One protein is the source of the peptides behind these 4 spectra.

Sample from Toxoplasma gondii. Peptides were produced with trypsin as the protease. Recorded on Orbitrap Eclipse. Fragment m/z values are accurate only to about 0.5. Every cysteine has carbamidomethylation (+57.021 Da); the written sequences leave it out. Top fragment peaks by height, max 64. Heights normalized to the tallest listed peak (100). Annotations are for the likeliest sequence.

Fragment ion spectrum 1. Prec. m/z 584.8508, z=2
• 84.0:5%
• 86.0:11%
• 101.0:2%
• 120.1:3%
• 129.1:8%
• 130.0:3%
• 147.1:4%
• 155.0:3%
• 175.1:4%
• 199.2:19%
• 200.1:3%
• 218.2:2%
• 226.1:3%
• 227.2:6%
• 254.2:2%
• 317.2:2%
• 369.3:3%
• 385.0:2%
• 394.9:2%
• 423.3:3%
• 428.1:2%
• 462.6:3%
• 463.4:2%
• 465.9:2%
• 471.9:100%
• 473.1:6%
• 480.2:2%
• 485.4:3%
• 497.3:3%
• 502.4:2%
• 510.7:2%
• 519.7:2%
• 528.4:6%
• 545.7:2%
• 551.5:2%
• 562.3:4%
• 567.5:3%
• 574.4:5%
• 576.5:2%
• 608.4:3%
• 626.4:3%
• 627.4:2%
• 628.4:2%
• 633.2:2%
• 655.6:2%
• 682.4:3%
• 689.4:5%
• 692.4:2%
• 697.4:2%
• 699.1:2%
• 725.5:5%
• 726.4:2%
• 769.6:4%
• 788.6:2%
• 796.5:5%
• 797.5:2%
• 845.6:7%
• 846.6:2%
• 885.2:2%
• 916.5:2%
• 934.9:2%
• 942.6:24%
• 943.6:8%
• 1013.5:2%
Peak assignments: y1-H2O 129.1 | y1 147.1 | a2 199.2 | y2 218.2 | b2 227.2 | y3 317.2 | y7++ 394.9 | y8++ 423.3 | y9++ 471.9 | y10++ 528.4 | y5 574.4 | y6 689.4 | y7 788.6 | y8 845.6 | y8 M+1 846.6 | y9 942.6 | y9 M+1 943.6
Ranked matches:
#1 LLPGVDKEVAK | firm, 99%

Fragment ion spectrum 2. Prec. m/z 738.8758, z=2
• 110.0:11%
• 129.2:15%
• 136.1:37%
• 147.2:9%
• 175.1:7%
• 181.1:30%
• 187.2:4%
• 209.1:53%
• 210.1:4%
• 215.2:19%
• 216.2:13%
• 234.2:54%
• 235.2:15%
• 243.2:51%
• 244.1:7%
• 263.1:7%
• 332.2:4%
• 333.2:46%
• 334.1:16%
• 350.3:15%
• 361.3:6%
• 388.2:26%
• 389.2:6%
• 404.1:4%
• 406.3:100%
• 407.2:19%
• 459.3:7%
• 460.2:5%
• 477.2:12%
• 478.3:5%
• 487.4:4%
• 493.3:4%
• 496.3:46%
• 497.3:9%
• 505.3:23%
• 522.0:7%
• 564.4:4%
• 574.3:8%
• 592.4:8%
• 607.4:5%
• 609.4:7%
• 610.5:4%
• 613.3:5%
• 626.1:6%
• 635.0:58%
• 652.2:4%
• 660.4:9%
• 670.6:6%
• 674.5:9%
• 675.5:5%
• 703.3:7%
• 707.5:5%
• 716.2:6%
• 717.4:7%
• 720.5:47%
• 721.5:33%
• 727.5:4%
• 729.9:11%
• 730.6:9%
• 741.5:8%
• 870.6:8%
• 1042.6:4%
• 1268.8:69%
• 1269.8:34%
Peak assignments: y1 175.1 | a2 181.1 | b2 209.1 | y8++ 493.3 | y9++ 522.0 | b6 607.4 | y5 613.3 | y11++ 635.0 | y12++ 670.6 | precursor-H2O++ 729.9 | y6 741.5 | y7 870.6 | y9 1042.6 | y11 1268.8 | y11 M+1 1269.8
Ranked matches:
#1 HAPEGDEKPEVIR | firm, 99%

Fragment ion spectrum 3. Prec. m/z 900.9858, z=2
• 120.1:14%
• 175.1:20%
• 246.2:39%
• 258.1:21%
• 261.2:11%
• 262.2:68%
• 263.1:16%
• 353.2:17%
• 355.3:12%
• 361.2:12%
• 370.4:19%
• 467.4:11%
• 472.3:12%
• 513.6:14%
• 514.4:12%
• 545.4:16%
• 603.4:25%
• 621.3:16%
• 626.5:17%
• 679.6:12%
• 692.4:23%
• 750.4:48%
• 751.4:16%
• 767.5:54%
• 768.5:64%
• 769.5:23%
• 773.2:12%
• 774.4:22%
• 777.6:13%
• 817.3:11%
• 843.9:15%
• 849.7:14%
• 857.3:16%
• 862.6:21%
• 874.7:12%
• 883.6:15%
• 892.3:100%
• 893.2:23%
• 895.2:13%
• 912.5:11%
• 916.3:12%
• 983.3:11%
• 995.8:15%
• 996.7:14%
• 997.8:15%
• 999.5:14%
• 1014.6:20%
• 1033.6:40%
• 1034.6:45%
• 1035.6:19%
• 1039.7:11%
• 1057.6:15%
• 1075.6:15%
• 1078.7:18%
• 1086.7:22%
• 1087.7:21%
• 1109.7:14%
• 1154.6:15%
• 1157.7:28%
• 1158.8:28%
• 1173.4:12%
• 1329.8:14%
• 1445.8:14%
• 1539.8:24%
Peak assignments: imm. F 120.1 | y1 175.1 | y2 246.2 | b3 258.1 | y3 361.2 | y5-H2O 603.4 | y5 621.3 | y13++ 679.6 | y6 692.4 | y8 862.6 | precursor-H2O++ 892.3 | y9 999.5 | y10 1086.7 | b12 1109.7 | y11 1157.7
Ranked matches:
#1 SGLVSSLASHGIALFDAR | firm, 99%

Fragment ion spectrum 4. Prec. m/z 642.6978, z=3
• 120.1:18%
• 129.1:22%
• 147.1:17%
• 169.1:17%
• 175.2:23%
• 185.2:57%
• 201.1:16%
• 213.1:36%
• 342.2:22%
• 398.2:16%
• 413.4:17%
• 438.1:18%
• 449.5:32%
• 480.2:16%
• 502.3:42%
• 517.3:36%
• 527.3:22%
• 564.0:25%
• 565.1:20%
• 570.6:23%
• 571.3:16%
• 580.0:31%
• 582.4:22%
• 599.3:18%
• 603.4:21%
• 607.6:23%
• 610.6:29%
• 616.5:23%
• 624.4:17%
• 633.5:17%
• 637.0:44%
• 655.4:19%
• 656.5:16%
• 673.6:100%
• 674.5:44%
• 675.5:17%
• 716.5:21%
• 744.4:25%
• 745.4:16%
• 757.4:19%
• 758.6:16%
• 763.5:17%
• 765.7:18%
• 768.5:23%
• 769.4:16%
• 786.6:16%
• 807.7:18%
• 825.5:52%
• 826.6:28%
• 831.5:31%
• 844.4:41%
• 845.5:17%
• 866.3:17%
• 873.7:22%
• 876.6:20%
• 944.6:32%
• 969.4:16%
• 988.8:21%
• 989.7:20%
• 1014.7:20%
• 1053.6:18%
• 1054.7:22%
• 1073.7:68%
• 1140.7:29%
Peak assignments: a1 129.1 | y1 175.2 | b8++ 413.4 | y4 517.3 | b10++ 527.3 | y11++ 580.0 | y5 616.5 | b6 655.4 | y6 673.6 | y6 M+1 674.5 | b7 768.5 | y7 786.6 | b8 825.5 | b8 M+1 826.6 | y8 873.7 | b17++ or y17-H2O++ 876.6 | y9 988.8 | b10 1053.6 | b11 1140.7
Ranked matches:
#1 RPNTEGLGLDSLGVTLKR | firm, 99%

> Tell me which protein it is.
Pyruvate dehydrogenase complex subunit PDH-E3I (PDHE3I, S8GG49).

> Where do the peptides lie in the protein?
SGLVSSLASHGIALFDAR (237-254), LLPGVDKEVAK (356-366), RPNTEGLGLDSLGVTLKR (431-448), HAPEGDEKPEVIR (463-475).

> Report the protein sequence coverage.
Covered residues: 60/638 (9%).